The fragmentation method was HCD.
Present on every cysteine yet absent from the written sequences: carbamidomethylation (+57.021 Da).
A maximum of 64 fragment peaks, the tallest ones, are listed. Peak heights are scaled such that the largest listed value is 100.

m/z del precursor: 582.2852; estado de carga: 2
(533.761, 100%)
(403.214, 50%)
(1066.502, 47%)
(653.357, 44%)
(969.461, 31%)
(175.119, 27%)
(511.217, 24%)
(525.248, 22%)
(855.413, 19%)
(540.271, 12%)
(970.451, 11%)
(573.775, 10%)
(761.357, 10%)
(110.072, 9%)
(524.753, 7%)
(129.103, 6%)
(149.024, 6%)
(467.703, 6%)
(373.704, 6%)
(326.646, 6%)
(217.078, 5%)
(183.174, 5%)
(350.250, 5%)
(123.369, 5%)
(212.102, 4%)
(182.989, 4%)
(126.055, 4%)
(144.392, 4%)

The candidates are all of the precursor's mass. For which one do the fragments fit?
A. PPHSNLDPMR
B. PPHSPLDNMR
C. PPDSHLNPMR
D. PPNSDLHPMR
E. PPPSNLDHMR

D (PPNSDLHPMR). b and y ion matches: 6 for A, 4 for B, 6 for C, 10 for D and 4 for E.

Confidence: firm, 99%
Interpreted peaks: y(1) = 175.119, y(3) = 403.214, y(4) = 540.271, y(5) = 653.357, y(7) = 855.413, y(8) = 969.461, y(9) = 1066.502, y(9)(2+) = 533.761, b(5) = 511.217, b(7) = 761.357, y(9)-18(2+) = 524.753, y(9)-17(2+) = 525.248, precursor-17(2+) = 573.775, int(PN) = 212.102, imm. H = 110.072